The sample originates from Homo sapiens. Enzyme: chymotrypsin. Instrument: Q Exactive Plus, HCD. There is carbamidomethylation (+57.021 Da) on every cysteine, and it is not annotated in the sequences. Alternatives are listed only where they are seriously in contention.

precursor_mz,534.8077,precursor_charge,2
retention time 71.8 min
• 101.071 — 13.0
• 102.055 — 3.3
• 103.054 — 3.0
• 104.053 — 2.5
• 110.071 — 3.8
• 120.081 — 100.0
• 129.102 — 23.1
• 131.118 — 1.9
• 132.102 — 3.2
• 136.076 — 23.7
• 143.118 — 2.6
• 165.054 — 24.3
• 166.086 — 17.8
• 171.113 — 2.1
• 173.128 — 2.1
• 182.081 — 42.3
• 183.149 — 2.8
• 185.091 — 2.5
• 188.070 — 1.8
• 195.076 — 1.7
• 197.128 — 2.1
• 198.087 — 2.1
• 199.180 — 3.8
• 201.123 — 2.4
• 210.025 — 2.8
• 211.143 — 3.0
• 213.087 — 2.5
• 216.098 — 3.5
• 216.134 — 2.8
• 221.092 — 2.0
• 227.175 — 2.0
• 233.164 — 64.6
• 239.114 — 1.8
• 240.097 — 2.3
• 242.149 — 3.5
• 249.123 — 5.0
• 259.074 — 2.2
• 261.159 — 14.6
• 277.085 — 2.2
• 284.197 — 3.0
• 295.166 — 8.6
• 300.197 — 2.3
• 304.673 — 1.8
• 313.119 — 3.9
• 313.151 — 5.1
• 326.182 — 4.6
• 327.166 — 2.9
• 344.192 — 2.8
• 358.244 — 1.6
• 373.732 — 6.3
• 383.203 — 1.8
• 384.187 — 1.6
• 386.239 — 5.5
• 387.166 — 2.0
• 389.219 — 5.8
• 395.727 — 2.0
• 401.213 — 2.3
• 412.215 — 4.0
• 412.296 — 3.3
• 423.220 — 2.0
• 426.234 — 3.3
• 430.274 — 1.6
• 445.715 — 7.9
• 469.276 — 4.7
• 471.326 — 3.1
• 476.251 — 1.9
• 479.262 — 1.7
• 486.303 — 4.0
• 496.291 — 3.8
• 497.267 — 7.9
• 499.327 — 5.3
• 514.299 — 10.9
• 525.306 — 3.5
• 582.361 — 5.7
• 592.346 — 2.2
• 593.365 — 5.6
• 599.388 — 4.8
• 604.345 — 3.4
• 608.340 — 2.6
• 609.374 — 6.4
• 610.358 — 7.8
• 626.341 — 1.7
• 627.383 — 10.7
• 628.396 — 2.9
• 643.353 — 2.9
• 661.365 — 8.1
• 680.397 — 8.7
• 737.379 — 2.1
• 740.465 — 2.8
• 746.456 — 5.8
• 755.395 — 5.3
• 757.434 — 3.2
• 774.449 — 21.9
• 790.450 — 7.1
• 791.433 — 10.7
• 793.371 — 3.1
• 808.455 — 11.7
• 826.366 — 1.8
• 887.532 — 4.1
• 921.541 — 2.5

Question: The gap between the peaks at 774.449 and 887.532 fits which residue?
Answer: Gap 113.083: leucine or isoleucine (L/I), residue mass 113.084.

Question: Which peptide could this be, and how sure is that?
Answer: FLQSKGIIY
Confidence: high

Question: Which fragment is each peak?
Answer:
  101.071 immonium Q
  120.081 immonium F
  136.076 immonium Y
  143.118 GI-CO internal
  171.113 GI internal
  182.081 y1
  198.087 QS-H2O internal
  199.180 II-CO internal
  216.098 QS internal
  216.134 SK internal
  227.175 II internal
  233.164 a2
  242.149 LQ internal
  261.159 b2
  284.197 GII internal
  295.166 y2
  326.182 QSK-H2O internal
  344.192 QSK internal
  386.239 SKGI internal
  389.219 b3
  395.727 y7-H2O^2+
  401.213 QSKG internal
  476.251 b4
  593.365 y5
  604.345 b5
  643.353 b6-H2O
  661.365 b6
  680.397 y6
  746.456 a7
  774.449 b7
  790.450 y7-H2O
  791.433 y7-NH3
  808.455 y7
  887.532 b8
  921.541 y8

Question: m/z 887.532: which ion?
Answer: Peak m/z 887.532 -> b8: the first 8 residues (FLQSKGII), charge 1+.